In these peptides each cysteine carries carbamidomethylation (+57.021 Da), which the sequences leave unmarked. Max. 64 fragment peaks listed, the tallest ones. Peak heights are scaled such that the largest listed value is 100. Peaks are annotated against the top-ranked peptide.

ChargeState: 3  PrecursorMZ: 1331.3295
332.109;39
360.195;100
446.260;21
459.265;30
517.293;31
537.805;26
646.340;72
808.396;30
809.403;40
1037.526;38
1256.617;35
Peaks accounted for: {"446.260": "y4", "517.293": "y5", "646.340": "y6", "809.403": "y7", "1037.526": "y9", "360.195": "b3", "459.265": "b4", "808.396": "b14++", "332.109": "internal SED"}
Suggested sequence: M[Oxidation]LVVLLQGTREEDDVVSEDLVQQDVQDLYEAGELK
Est. probability: 0.60
Next best: other, probability 0.40
Measured neutral mass: 3990.967 Da

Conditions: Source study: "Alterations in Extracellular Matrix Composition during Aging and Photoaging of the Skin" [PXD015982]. The biological material was derived from Homo sapiens. Experimental condition: material: skin, hip; extract: cellular fraction (NaCl/CHAPS). Proteolysis was carried out with trypsin. Source instrument: LTQ Orbitrap Velos.